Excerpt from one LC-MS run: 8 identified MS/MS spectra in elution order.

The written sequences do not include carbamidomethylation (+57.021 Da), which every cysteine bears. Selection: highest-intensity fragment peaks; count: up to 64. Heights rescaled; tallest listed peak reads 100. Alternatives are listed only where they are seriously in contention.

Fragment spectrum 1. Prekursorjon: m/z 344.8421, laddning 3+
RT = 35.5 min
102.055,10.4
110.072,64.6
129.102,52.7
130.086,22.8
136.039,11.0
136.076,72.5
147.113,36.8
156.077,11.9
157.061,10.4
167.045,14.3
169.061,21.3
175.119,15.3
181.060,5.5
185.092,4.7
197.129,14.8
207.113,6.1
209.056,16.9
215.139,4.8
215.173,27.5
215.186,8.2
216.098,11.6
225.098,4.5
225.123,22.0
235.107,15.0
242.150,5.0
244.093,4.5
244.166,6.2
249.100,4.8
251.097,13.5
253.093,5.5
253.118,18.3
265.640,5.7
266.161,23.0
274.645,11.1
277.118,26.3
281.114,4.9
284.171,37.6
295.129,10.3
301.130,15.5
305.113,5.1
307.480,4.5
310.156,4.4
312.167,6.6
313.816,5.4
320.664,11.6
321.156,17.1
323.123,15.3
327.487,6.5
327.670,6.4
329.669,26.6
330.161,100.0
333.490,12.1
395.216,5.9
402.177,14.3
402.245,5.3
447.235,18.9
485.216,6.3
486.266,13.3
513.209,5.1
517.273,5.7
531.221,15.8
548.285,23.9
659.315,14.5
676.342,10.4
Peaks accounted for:
  147.113 y1
  284.171 y2
  447.235 y3
  548.285 y4
  274.645 y4++
  676.342 y5
  395.216 y6++
  244.093 b2
  129.102 y1-H2O
  130.086 y1-NH3
  266.161 y2-H2O
  265.640 y4-H2O++
  659.315 y5-NH3
  329.669 y5-H2O++
  330.161 y5-NH3++
  216.098 a2
  242.150 internal-LQ
  301.130 internal-YH
  402.177 internal-TYH
  102.055 imm E
  110.072 imm H
  136.076 imm Y
Sequences that fit:
* NELQTYHK (prob. 0.99)
Mods: none | Mass error: +0.8 ppm | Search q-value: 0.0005 | Residues the ladder does not order: N1-E2

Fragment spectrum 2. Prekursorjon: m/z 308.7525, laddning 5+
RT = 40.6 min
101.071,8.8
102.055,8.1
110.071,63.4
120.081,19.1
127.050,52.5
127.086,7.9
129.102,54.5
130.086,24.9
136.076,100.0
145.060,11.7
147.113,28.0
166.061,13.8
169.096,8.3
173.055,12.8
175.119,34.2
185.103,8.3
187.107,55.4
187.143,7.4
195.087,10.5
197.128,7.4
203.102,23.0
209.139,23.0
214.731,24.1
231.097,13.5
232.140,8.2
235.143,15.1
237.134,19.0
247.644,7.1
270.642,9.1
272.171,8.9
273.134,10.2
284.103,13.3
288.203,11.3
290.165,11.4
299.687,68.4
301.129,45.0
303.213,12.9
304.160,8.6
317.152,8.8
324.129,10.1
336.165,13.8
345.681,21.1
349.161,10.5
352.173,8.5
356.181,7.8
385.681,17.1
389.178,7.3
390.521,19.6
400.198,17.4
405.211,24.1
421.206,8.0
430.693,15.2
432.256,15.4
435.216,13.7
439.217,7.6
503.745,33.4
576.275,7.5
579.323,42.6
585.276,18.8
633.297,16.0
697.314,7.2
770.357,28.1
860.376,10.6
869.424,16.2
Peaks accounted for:
  147.113 y1
  439.217 y3
  576.275 y4
  633.297 y5
  317.152 y5++
  770.357 y6
  385.681 y6++
  869.424 y7
  435.216 y7++
  503.745 y8++
  585.276 y9++
  390.521 y9+++
  697.314 b12++
  130.086 y1-NH3
  421.206 y3-H2O
  129.102 a2
  324.129 internal-GHE
  400.198 internal-VYH
  102.055 imm E
  110.071 imm H
  136.076 imm Y
Sequences that fit:
* VGDVYHVHGHEYK (prob. 0.99)
Mods: none | Mass error: -0.3 ppm | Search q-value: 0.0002 | Residues the ladder does not order: V1-V4, E11-Y12

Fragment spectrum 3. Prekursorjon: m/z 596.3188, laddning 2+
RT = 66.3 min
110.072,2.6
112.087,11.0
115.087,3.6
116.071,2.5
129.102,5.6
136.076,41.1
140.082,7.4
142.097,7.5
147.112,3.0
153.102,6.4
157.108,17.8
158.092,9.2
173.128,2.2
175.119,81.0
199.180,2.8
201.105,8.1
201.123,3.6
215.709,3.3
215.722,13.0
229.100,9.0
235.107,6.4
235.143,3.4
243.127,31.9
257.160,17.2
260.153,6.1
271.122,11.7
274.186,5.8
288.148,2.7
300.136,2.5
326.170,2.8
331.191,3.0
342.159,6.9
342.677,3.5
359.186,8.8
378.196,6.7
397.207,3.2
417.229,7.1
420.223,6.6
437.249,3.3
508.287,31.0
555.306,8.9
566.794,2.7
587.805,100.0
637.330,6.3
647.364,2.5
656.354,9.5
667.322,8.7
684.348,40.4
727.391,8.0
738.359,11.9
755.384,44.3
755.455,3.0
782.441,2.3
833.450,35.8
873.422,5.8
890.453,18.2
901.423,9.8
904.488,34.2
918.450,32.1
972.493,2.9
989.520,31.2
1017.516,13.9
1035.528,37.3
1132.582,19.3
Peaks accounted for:
  175.119 y1
  274.186 y2
  437.249 y3
  508.287 y4
  637.330 y5
  833.450 y7
  417.229 y7++
  904.488 y8
  1035.528 y9
  288.148 b2
  359.186 b3
  555.306 b5
  684.348 b6
  342.677 b6++
  755.384 b7
  378.196 b7++
  918.450 b8
  1017.516 b9
  157.108 y1-H2O
  158.092 y1-NH3
  257.160 y2-NH3
  420.223 y3-NH3
  271.122 b2-NH3
  342.159 b3-NH3
  667.322 b6-NH3
  738.359 b7-NH3
  901.423 b8-NH3
  260.153 a2
  331.191 a3
  656.354 a6
  727.391 a7
  890.453 a8
  989.520 a9
  587.805 precursor-NH3++
  235.107 internal-AY
  300.136 internal-MAP
  326.170 internal-PVE
  397.207 internal-APVE
  112.087 imm R-NH3
  136.076 imm Y
Sequences that fit:
* RMAPVEAYVR (prob. 0.99)
Mods: none | Mass error: +0.0 ppm | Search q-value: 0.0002 | Residues the ladder does not order: P4-V5

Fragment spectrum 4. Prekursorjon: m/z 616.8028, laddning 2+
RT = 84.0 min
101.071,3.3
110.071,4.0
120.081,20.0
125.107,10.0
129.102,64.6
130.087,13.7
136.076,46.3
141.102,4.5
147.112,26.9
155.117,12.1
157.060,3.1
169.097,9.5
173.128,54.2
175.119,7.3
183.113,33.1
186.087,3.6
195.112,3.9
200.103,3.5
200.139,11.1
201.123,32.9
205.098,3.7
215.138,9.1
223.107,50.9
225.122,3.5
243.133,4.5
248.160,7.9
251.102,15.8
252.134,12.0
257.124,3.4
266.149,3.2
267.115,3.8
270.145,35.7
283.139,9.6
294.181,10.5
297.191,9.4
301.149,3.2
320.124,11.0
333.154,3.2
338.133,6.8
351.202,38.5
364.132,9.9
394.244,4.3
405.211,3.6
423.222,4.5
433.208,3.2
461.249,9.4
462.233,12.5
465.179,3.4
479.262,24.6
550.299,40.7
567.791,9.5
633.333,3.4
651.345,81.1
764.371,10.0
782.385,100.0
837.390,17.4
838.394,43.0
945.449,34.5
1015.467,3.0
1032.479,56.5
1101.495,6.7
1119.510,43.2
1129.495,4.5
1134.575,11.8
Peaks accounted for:
  147.112 y1
  294.181 y2
  351.202 y3
  479.262 y4
  550.299 y5
  651.345 y6
  782.385 y7
  945.449 y8
  1032.479 y9
  1119.510 y10
  201.123 b2
  129.102 y1-H2O
  130.087 y1-NH3
  461.249 y4-H2O
  462.233 y4-NH3
  633.333 y6-H2O
  764.371 y7-H2O
  1101.495 y10-H2O
  183.113 b2-H2O
  270.145 b3-H2O
  433.208 b4-H2O
  173.128 a2
  186.087 internal-QG
  200.103 internal-AQ
  205.098 internal-GF
  223.107 internal-SY-CO
  251.102 internal-SY
  257.124 internal-AQG
  283.139 internal-TAQ-H2O
  301.149 internal-TAQ
  320.124 internal-SSY-H2O
  333.154 internal-QGF
  338.133 internal-SSY
  101.071 imm Q
  120.081 imm F
  136.076 imm Y
Sequences that fit:
* LSSYMTAQGFK (prob. 0.99)
Mods: none | Mass error: +0.3 ppm | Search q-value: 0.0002 | Residues the ladder does not order: none

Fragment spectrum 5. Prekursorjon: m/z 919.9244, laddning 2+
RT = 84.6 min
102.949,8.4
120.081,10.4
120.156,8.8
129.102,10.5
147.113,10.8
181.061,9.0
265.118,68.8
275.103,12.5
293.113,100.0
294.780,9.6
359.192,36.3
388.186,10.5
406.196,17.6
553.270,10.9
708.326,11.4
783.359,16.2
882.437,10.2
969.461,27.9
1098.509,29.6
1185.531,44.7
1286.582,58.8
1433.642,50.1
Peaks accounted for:
  147.113 y1
  359.192 y3
  783.359 y7
  882.437 y8
  969.461 y9
  1098.509 y10
  1185.531 y11
  1433.642 y13
  293.113 b2
  406.196 b3
  553.270 b4
  1286.582 b11
  129.102 y1-H2O
  708.326 y13-H2O++
  275.103 b2-H2O
  388.186 b3-H2O
  265.118 a2
  120.081 imm F
Sequences that fit:
* EYIFTSESVTEGHPDK (prob. 0.99)
Mods: none | Mass error: -1.5 ppm | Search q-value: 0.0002 | Residues the ladder does not order: E1-Y2, T10-E11, G12-H13, P14-D15

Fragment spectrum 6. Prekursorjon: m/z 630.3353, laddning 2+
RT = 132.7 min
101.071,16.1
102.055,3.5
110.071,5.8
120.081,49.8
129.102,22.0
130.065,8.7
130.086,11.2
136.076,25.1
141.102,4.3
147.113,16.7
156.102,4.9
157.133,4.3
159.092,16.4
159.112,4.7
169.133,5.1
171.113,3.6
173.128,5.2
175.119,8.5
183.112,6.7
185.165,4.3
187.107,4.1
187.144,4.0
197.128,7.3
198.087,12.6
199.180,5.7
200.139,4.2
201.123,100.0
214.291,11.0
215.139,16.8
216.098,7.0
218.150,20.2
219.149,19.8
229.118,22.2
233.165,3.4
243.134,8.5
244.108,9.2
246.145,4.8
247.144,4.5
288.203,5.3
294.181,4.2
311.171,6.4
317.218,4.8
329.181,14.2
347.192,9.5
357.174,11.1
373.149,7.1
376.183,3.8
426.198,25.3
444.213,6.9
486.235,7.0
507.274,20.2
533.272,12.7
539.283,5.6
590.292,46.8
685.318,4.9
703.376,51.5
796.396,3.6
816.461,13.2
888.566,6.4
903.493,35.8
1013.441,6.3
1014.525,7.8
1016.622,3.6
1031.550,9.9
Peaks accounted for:
  147.113 y1
  218.150 y2
  347.192 y3
  533.272 y4
  590.292 y5
  703.376 y6
  816.461 y7
  903.493 y8
  1031.550 y9
  229.118 b2
  357.174 b3
  444.213 b4
  129.102 y1-H2O
  130.086 y1-NH3
  200.139 y2-H2O
  1014.525 y9-NH3
  507.274 y9-H2O++
  426.198 b4-H2O
  539.283 b5-H2O
  201.123 a2
  329.181 a3
  171.113 internal-IG
  198.087 internal-QS-H2O
  216.098 internal-QS
  244.108 internal-GW
  373.149 internal-GWE
  486.235 internal-IGWE
  101.071 imm Q
  102.055 imm E
  159.092 imm W
Sequences that fit:
* DIQSIIGWEAK (prob. 0.99)
Mods: none | Mass error: +0.2 ppm | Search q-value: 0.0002 | Residues the ladder does not order: D1-I2

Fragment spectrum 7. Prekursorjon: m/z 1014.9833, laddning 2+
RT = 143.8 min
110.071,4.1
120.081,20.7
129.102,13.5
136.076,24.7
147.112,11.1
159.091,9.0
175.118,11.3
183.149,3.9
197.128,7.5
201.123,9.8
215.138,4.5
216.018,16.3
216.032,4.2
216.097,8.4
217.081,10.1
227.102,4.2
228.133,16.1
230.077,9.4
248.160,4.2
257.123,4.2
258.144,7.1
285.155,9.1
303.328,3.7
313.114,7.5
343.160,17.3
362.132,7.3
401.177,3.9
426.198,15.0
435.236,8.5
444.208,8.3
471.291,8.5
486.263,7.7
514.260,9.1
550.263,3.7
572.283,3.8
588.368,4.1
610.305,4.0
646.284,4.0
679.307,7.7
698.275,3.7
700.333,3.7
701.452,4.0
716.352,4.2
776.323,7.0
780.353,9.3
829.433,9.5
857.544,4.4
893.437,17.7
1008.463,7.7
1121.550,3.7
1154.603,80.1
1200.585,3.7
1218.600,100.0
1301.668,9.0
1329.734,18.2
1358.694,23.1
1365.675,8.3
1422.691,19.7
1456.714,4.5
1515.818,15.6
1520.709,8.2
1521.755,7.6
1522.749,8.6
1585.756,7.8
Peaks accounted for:
  175.118 y1
  435.236 y3
  550.263 y4
  679.307 y5
  780.353 y6
  893.437 y7
  1008.463 y8
  1121.550 y9
  1218.600 y10
  1365.675 y11
  1422.691 y12
  1585.756 y13
  228.133 b2
  343.160 b3
  444.208 b4
  486.263 y4-CH4SO
  716.352 y6-CH4SO
  1154.603 y10-CH4SO
  1200.585 y10-H2O
  1301.668 y11-CH4SO
  1358.694 y12-CH4SO
  1521.755 y13-CH4SO
  426.198 b4-H2O
  646.284 b6-H2O
  197.128 internal-LT-H2O
  215.138 internal-LT
  217.081 internal-DT
  230.077 internal-ND
  120.081 imm F
  136.076 imm Y
  1522.749 y13-CH4SO isotope
Sequences that fit:
* LNDTYGFPLDLTEDM[Oxidation]LR (prob. 0.99)
Mods: oxidation on M15 | Mass error: +0.5 ppm | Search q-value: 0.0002 | Residues the ladder does not order: L1-N2, M15-L16

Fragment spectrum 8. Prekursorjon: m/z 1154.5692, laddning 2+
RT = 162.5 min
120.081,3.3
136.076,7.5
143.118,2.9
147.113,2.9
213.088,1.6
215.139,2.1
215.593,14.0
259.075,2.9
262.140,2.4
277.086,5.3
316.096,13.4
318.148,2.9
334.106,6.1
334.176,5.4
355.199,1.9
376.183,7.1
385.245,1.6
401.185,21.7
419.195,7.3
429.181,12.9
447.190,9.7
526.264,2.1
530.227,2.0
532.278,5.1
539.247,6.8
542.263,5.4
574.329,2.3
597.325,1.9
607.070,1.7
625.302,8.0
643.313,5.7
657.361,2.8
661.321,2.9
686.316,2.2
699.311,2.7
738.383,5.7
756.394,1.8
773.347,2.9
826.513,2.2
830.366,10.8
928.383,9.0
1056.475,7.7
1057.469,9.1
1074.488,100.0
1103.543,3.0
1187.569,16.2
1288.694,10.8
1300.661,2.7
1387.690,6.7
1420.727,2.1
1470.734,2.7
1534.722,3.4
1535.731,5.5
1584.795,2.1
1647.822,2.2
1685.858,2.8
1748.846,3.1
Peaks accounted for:
  147.113 y1
  262.140 y2
  376.183 y3
  539.247 y4
  686.316 y5
  773.347 y6
  830.366 y7
  1074.488 y9
  1187.569 y10
  1300.661 y11
  1387.690 y12
  1534.722 y13
  1647.822 y14
  1748.846 y15
  277.086 b2
  334.106 b3
  447.190 b4
  661.321 b6
  1056.475 y9-H2O
  1057.469 y9-NH3
  1470.734 y13-CH4SO
  213.088 b2-CH4SO
  259.075 b2-H2O
  316.096 b3-H2O
  429.181 b4-H2O
  542.263 b5-H2O
  597.325 b6-CH4SO
  643.313 b6-H2O
  756.394 b7-H2O
  1103.543 b10-H2O
  419.195 a4
  215.139 internal-LT
  318.148 internal-M[Oxidation]GI
  385.245 internal-GILT
  699.311 internal-PFGSFY
  120.081 imm F
  136.076 imm Y
  1535.731 y13 isotope
Sequences that fit:
* EM[Oxidation]GILTLM[Oxidation]SLIPFGSFYNDK (prob. 0.99)
Mods: oxidation on M2 and oxidation on M8 | Mass error: +3.1 ppm | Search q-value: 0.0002 | Residues the ladder does not order: E1-M2, P12-F13

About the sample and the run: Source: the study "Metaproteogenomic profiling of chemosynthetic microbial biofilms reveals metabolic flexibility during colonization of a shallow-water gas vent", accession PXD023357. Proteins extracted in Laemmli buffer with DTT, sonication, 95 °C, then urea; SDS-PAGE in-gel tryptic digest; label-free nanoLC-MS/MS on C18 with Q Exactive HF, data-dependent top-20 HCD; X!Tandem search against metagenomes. Conditions of this sample: organism: microbial mat metagenome (Epsilon- and Gammaproteobacteria); material: filamentous microbial biofilm; setting: shallow-water marine gas vent, about 3 m depth; extract: total protein, Laemmli buffer and urea, in-gel trypsin digest; method: label-free nanoLC-MS/MS, C18, Q Exactive HF, data-dependent acquisition. Digest: trypsin.